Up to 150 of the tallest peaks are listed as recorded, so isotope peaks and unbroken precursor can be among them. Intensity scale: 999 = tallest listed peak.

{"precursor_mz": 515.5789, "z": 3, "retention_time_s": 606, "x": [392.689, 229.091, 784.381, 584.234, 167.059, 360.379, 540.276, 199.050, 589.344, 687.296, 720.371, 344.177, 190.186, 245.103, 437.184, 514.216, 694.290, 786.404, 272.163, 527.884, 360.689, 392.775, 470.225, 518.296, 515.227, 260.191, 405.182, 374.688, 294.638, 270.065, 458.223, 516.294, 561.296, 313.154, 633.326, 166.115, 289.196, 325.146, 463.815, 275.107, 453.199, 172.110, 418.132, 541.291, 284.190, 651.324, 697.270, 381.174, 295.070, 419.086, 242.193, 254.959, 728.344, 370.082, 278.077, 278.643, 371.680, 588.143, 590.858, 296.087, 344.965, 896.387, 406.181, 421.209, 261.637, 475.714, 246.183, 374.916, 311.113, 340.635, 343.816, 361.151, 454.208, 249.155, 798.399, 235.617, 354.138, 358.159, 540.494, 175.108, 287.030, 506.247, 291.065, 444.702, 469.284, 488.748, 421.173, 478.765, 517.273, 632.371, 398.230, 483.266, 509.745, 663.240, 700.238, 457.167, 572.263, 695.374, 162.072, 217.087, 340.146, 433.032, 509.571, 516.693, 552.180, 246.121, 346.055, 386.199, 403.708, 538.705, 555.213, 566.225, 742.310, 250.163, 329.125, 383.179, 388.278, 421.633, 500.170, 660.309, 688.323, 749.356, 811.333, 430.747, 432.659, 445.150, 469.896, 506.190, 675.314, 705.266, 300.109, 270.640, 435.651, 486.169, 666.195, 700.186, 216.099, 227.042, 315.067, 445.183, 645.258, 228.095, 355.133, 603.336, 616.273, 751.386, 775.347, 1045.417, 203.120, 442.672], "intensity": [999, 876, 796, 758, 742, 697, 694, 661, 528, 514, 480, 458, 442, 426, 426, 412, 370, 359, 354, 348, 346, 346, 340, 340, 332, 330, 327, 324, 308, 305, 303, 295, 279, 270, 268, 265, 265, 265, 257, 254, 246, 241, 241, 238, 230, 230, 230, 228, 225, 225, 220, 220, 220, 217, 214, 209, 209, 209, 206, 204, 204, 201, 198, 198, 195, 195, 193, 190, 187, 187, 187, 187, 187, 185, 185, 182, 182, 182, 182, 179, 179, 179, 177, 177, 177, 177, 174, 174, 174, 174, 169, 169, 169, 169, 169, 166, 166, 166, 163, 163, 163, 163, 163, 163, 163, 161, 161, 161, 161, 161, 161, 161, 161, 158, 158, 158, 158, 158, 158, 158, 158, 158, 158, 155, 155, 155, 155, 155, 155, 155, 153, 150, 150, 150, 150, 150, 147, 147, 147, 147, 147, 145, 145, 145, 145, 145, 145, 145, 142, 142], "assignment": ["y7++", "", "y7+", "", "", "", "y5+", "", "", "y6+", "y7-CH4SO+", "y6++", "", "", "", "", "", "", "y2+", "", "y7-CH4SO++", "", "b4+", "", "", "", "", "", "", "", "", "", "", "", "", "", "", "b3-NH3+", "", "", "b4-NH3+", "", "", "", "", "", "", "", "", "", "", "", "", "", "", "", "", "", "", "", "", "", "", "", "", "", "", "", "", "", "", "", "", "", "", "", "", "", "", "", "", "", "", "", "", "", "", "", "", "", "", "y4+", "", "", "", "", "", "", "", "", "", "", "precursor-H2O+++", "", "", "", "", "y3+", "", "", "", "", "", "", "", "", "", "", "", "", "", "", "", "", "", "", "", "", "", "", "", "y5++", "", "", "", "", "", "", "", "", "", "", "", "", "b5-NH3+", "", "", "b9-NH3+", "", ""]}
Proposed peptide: LNNQYQPM(+15.99)GPNPR
How sure: almost certain
PTMs: oxidation on M8 | Calculated monoisotopic mass: 1543.7202 Da | Mass error: -3.4 ppm | Explained intensity: 17% | Order taken from the database: L1-Q4, Y5-Q6, P12-R13

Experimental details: Protease for the digest: trypsin.